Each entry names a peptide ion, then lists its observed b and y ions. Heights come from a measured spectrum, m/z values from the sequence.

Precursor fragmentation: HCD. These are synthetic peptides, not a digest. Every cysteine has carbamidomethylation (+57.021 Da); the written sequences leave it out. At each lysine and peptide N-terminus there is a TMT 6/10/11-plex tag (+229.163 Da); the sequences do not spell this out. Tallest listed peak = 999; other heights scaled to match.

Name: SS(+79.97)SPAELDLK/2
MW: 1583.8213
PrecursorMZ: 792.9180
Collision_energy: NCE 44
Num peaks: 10
317.202 539 b1
376.276 649 y1
484.201 40 b2
489.360 999 y2
604.387 190 y3
717.471 130 y4
846.513 60 y5
917.551 20 y6
1014.603 90 y7
1101.635 20 y8

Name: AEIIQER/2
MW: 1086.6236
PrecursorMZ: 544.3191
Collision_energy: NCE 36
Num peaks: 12
175.119 909 y1
301.207 140 b1
304.162 60 y2
430.250 529 b2
432.220 60 y3
543.334 999 b3
545.304 120 y4
656.418 649 b4
658.388 250 y5
784.477 340 b5
787.431 180 y6
913.519 260 b6

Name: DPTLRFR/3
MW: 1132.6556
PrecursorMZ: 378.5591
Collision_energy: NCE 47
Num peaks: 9
175.119 490 y1
239.648 20 y3 2+
296.190 40 y4 2+
322.187 200 y2
345.197 999 b1
346.714 20 y5 2+
395.240 70 y6 2+
442.250 60 b2
543.298 30 b3

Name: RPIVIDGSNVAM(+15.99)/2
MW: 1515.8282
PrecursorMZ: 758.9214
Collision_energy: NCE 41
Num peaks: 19
166.053 519 y1
237.090 340 y2
336.159 10 y3
386.271 270 b1
462.297 869 b6 2+
490.808 230 b7 2+
534.324 410 b8 2+
591.346 999 b9 2+
596.408 60 b3
640.880 60 b10 2+
676.398 20 b11 2+
695.477 160 b4
808.561 70 b5
923.588 639 b6
980.609 90 b7
1067.641 180 b8
1181.684 500 b9
1280.752 20 b10
1351.790 10 b11

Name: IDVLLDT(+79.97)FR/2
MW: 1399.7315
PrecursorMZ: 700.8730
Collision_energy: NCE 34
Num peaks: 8
175.119 430 y1
322.187 999 y2
343.254 599 b1
458.281 699 b2
557.350 290 b3
670.434 490 b4
783.518 280 b5
898.545 529 b6

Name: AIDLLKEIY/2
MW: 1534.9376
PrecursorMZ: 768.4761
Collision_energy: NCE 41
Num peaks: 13
301.207 410 b1
414.291 160 b2
529.318 999 b3
556.876 150 b6 2+
621.397 260 b7 2+
642.402 380 b4
677.939 40 b8 2+
755.486 240 b5
781.466 130 y4
894.550 60 y5
1007.634 80 y6
1122.661 40 y7
1235.745 30 y8

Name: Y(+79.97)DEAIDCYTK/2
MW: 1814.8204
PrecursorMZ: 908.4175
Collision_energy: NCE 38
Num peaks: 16
376.276 979 y1
473.200 410 b1
477.323 609 y2
588.227 999 b2
640.387 350 y3
717.269 579 b3
788.307 609 b4
800.417 899 y4
901.391 380 b5
915.444 460 y5
1016.418 809 b6
1028.528 160 y6
1099.566 200 y7
1176.448 130 b7
1228.608 200 y8
1343.635 100 y9

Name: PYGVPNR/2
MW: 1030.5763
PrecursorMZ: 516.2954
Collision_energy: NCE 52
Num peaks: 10
175.119 989 y1
289.162 60 y2
327.223 30 b1
386.215 470 y3
485.283 50 y4
490.286 410 b2
542.305 100 y5
547.308 999 b3
646.376 120 b4
705.368 60 y6